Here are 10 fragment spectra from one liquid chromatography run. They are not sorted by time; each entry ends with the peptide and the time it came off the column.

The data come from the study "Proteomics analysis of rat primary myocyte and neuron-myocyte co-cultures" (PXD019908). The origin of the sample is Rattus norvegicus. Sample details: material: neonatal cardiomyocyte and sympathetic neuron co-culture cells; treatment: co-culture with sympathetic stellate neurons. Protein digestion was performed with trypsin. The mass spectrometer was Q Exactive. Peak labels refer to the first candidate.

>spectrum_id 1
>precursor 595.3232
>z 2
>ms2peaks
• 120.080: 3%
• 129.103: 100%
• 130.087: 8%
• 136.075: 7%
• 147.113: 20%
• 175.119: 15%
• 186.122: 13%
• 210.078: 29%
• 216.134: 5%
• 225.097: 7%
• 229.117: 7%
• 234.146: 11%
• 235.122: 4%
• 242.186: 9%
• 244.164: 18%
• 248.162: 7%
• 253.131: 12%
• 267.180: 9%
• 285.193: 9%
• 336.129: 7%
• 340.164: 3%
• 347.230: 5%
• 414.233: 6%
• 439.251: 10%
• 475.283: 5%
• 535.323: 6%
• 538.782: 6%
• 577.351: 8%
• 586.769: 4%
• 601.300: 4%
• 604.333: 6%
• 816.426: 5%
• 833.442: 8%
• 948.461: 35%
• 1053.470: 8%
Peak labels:
147.113,y1
234.146,y2
347.230,y3
475.283,y4
604.333,y5
833.442,y7
948.461,y8
538.782,y9²⁺
242.186,b2
129.103,y1-H2O
130.087,y1-NH3
216.134,y2-H2O
816.426,y7-NH3
Peptide matches:
1. LKDTQEQLSK - 0.99
Retention time: 29.5 min

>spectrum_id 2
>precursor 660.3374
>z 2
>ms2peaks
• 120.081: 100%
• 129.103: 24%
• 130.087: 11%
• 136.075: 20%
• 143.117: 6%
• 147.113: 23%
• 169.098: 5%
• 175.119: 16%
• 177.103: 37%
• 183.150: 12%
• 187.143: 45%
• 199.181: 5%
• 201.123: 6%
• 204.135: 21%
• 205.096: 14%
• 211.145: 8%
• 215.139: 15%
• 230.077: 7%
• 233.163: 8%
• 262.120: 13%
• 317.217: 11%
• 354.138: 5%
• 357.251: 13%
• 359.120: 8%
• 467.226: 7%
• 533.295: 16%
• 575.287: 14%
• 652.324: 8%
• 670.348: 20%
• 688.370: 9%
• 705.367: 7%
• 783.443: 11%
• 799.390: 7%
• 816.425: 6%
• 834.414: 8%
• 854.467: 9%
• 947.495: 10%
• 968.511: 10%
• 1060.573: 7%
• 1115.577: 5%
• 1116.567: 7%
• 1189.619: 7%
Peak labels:
147.113,y1
204.135,y2
317.217,y3
533.295,y5
670.348,y6
783.443,y7
854.467,y8
968.511,y9
1115.577,y10
205.096,b2
1116.567,b10
129.103,y1-H2O
130.087,y1-NH3
177.103,a2
262.120,internal FN
354.138,internal HSE
467.226,internal LHSE
120.081,imm F
Peptide matches:
1. GFFNALHSELGK - 0.99
Retention time: 81.5 min

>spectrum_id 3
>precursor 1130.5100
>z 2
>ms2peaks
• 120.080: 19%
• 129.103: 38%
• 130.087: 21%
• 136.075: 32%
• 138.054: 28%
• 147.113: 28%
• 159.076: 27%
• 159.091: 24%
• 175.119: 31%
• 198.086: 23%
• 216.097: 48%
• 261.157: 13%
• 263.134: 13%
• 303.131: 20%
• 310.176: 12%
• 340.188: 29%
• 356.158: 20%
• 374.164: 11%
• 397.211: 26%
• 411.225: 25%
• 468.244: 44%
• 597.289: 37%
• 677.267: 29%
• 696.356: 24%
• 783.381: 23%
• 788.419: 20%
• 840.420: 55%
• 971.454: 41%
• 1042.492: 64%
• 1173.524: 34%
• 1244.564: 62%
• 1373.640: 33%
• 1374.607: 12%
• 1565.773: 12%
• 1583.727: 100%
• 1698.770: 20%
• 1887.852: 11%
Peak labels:
147.113,y1
310.176,y2
397.211,y3
468.244,y4
597.289,y5
696.356,y6
783.381,y7
840.420,y8
971.454,y9
1042.492,y10
1173.524,y11
1244.564,y12
1583.727,y15
1698.770,y16
159.076,b2
374.164,b4
677.267,b7
129.103,y1-H2O
130.087,y1-NH3
356.158,b4-H2O
198.086,internal SQ-H2O
216.097,internal SQ
303.131,internal SSQ
340.188,internal PLE
411.225,internal PLEA
136.075,imm Y
Peptide matches:
1. ASSQSTDPLEAMAMGSVEASYK - 0.99
Retention time: 93.2 min

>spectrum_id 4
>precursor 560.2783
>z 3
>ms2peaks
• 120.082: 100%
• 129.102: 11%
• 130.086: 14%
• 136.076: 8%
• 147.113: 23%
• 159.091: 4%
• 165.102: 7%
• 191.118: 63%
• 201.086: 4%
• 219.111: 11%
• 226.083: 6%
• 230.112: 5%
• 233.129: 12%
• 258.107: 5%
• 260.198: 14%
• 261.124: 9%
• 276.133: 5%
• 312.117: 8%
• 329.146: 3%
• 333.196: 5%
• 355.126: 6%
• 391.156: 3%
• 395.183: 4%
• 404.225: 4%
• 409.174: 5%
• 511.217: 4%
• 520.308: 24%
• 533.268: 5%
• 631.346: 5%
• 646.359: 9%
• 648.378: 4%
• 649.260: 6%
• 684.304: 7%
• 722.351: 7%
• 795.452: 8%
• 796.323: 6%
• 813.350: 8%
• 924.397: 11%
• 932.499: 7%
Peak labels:
147.113,y1
260.198,y2
520.308,y4
648.378,y5
795.452,y6
932.499,y7
219.111,b2
129.102,y1-H2O
130.086,y1-NH3
631.346,y5-NH3
722.351,y12-NH3²⁺
191.118,a2
201.086,internal EA
230.112,internal QE-CO
233.129,internal PY-CO
258.107,internal QE
261.124,internal PY
276.133,internal FQ
329.146,internal QEA
120.082,imm F
136.076,imm Y
Peptide matches:
1. AFQEAAEHFQPYIK - 0.99
Retention time: 71.0 min

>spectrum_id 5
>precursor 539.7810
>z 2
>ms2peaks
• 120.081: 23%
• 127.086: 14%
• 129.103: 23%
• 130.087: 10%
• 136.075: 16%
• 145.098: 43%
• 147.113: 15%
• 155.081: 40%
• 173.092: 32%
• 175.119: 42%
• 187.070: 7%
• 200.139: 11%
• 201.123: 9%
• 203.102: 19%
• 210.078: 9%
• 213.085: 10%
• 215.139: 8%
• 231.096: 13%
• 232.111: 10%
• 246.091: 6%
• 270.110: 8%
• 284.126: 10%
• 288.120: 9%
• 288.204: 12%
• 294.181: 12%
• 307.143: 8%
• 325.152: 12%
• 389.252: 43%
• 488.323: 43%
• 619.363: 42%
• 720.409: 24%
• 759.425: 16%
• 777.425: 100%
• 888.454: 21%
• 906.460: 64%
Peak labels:
175.119,y1
288.204,y2
389.252,y3
488.323,y4
619.363,y5
720.409,y6
777.425,y7
906.460,y8
173.092,b2
759.425,y7-H2O
888.454,y8-H2O
155.081,b2-H2O
284.126,b3-H2O
145.098,a2
187.070,internal EG
201.123,internal VT
203.102,internal TE-CO
213.085,internal TE-H2O
215.139,internal TL
231.096,internal TE
270.110,internal TEG-H2O
288.120,internal TEG
Peptide matches:
1. ATEGTMVTLR - 0.99
Retention time: 55.1 min

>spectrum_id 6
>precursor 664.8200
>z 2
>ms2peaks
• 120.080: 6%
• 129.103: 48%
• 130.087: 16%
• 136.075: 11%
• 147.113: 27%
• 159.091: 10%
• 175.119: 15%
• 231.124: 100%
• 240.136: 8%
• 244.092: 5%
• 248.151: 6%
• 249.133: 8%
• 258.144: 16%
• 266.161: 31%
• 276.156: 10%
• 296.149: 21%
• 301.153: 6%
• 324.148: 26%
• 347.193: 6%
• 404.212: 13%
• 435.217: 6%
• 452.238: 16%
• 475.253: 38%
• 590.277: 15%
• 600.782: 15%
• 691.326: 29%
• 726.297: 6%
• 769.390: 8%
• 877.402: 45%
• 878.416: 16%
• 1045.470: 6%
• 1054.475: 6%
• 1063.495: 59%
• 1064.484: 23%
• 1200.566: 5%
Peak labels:
147.113,y1
276.156,y2
347.193,y3
404.212,y4
475.253,y5
590.277,y6
691.326,y7
877.402,y8
1063.495,y9
1200.566,y10
600.782,y10²⁺
266.161,b2
452.238,b3
129.103,y1-H2O
130.087,y1-NH3
258.144,y2-H2O
1045.470,y9-H2O
248.151,b2-H2O
249.133,b2-NH3
435.217,b3-NH3
244.092,internal DAG
296.149,internal HW-CO
324.148,internal HW
159.091,imm W
Peptide matches:
1. KHWWTDAGAEK - 0.99
Retention time: 46.3 min

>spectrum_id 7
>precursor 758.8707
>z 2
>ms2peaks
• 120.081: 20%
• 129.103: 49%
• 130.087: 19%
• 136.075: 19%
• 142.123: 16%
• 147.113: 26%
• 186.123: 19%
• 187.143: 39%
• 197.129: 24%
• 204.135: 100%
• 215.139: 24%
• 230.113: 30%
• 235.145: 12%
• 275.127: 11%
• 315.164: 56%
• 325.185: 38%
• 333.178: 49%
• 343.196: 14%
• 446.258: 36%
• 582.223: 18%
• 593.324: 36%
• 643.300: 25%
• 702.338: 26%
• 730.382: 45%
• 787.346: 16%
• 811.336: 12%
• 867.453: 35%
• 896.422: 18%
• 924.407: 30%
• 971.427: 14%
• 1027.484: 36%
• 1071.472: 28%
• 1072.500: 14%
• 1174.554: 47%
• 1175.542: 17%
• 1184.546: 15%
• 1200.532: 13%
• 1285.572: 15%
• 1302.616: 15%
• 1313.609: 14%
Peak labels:
147.113,y1
204.135,y2
333.178,y3
446.258,y4
593.324,y5
730.382,y6
867.453,y7
1027.484,y8
1174.554,y9
1302.616,y10
702.338,y11²⁺
215.139,b2
343.196,b3
787.346,b6
924.407,b7
1071.472,b8
1184.546,b9
1313.609,b10
129.103,y1-H2O
130.087,y1-NH3
186.123,y2-H2O
315.164,y3-H2O
1285.572,y10-NH3
643.300,y10-NH3²⁺
197.129,b2-H2O
325.185,b3-H2O
187.143,a2
896.422,a7
230.113,internal TQ
275.127,internal HH
582.223,internal FC[Carbamidomethyl]HH
120.081,imm F
Peptide matches:
1. ITQFC[Carbamidomethyl]HHFLEGK - 0.99
Retention time: 57.0 min

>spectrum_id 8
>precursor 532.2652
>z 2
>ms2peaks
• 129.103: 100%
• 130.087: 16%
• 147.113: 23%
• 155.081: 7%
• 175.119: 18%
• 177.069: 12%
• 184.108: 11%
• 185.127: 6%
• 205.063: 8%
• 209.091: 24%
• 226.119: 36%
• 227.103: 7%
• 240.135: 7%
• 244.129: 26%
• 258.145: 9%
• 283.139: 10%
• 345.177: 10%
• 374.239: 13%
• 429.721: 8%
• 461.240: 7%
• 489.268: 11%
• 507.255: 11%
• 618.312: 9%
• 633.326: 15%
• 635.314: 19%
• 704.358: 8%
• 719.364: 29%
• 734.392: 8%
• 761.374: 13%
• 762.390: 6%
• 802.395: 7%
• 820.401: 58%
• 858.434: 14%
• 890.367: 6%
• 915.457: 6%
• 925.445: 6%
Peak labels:
147.113,y1
374.239,y3
489.268,y4
618.312,y5
719.364,y6
820.401,y7
244.129,b2
345.177,b3
129.103,y1-H2O
130.087,y1-NH3
802.395,y7-H2O
226.119,b2-H2O
227.103,b2-NH3
Peptide matches:
1. DKTTEDNIK - 0.99
Retention time: 23.1 min

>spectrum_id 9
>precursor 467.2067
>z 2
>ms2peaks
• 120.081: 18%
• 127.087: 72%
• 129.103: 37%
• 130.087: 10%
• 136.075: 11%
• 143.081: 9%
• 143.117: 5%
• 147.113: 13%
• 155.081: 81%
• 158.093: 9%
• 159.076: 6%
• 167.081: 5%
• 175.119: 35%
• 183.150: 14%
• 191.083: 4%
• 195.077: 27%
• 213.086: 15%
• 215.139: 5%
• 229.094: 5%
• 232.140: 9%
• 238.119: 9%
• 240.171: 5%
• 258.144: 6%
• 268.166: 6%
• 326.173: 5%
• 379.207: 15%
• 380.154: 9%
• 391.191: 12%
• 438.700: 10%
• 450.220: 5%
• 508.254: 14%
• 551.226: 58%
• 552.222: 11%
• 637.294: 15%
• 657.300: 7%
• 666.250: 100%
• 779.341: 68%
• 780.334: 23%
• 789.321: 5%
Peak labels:
175.119,y1
391.191,y3
551.226,y4
666.250,y5
779.341,y6
438.700,y7²⁺
155.081,b2
268.166,b3
158.093,y1-NH3
127.087,a2
240.171,a3
326.173,internal PLD
Peptide matches:
1. GPLDC[Carbamidomethyl]SER - 0.99
Retention time: 34.4 min

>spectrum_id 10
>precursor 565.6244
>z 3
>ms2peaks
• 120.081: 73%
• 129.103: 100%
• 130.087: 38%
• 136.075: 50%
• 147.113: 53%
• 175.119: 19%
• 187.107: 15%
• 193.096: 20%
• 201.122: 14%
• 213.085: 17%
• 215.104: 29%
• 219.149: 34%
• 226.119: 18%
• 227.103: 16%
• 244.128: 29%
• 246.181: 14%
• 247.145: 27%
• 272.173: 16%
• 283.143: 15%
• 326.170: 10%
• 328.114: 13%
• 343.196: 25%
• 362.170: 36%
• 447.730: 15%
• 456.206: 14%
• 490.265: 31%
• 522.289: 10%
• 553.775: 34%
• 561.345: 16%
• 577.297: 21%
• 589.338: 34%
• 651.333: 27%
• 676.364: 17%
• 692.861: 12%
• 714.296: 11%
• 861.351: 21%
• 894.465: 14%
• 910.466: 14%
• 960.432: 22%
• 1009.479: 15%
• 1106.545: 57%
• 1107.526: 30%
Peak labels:
147.113,y1
246.181,y2
522.289,y4
651.333,y5
326.170,y5²⁺
894.465,y7
447.730,y7²⁺
1009.479,y8
1106.545,y9
553.775,y9²⁺
244.128,b2
343.196,b3
490.265,b4
589.338,b5
129.103,y1-H2O
130.087,y1-NH3
226.119,b2-H2O
227.103,b2-NH3
187.107,internal DV-CO
213.085,internal PD
215.104,internal DV
219.149,internal VF-CO
247.145,internal VF
328.114,internal PDD
362.170,internal DVF
456.206,internal PDDK
714.296,internal PDDKEE
120.081,imm F
Peptide matches:
1. KDVFVPDDKEEFVK - 0.99
Retention time: 61.7 min